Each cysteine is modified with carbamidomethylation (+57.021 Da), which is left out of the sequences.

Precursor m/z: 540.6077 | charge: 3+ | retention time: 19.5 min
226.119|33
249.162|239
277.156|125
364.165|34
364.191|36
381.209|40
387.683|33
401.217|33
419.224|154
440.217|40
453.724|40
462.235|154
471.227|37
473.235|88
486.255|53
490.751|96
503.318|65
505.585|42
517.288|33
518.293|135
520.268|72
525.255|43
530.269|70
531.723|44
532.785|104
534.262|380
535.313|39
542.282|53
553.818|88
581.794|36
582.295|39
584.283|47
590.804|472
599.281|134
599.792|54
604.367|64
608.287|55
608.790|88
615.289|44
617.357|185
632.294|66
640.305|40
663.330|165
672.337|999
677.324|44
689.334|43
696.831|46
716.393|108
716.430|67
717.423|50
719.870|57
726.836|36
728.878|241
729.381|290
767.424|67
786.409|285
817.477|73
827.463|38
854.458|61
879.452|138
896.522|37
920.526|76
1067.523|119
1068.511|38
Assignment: YLYLSGHGPVRDDK - 0.99
Mods: none
Elemental formula: C73H110N20O22
Calculated monoisotopic mass: 1618.8104 Da
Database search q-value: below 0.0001
Observed mass: 1618.801 Da
Residues the ladder does not order: P9-K14
Matched peaks: 729.381 y6+ | 786.409 y7+ | 462.235 y8++ | 490.751 y9++ | 1067.523 y10+ | 534.262 y10++ | 590.804 y11++ | 672.337 y12++ | 728.878 y13++ | 486.255 y13+++ | 277.156 b2+ | 440.217 b3+ | 453.724 y8-NH3++ | 525.255 y10-H2O++ | 581.794 y11-H2O++ | 582.295 y11-NH3++ | 663.330 y12-H2O++ | 719.870 y13-H2O++ | 249.162 a2+

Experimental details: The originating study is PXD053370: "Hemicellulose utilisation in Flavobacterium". Taxon: Flavobacterium sp. F52. The protease here was trypsin. These spectra were measured on Orbitrap Fusion.